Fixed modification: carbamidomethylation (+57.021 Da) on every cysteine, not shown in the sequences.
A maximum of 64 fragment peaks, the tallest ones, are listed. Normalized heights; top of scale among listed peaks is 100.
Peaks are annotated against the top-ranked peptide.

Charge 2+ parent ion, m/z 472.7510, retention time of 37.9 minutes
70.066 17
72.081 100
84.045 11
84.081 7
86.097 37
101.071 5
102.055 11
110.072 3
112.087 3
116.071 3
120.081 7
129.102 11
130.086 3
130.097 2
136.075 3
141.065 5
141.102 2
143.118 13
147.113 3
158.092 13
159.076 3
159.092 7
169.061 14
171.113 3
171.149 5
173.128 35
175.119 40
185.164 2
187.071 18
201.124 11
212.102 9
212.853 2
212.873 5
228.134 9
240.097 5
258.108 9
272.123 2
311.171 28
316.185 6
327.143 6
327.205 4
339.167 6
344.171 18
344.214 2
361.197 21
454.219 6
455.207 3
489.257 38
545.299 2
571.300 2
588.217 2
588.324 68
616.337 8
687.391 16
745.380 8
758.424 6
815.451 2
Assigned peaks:
* 72.081 = immonium V
* 588.324 = y(4)
* 175.119 = y(1)
* 489.257 = y(3)
* 361.197 = y(2)
* 344.171 = y(2)-NH3
* 187.071 = b(2)
* 687.391 = y(5)
* 169.061 = b(2)-H2O
* 143.118 = internal-AV-CO
* 158.092 = y(1)-NH3
* 102.055 = a(1)
* 84.045 = immonium E-H2O
* 228.134 = internal-VQ
* 258.108 = b(3)
* 159.092 = immonium W
* 339.167 = b(4)-H2O
* 758.424 = y(6)
* 101.071 = immonium Q
* 240.097 = b(3)-H2O
* 159.076 = a(2)
* 171.113 = internal-AV
* 112.087 = immonium R-NH3
* 571.300 = y(4)-NH3
* 815.451 = y(7)
Best hit: EGAVVQWR
Match probability: 0.99
Not ruled out: none close
Calculated mass: 943.4876 Da
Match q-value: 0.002
Measured neutral mass: 943.487 Da
Termini: one end was not made by the enzyme

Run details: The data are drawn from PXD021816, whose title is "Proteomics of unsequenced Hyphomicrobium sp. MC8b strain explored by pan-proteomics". Sample origin: Hyphomicrobium sp. MC8b. Recorded for this sample: strain: MC8b; material: cells; medium: mineral minimal medium; time: exponential phase; genome: PRJEB40967. Digestion of the proteins employed trypsin. MS instrument: Q Exactive HF.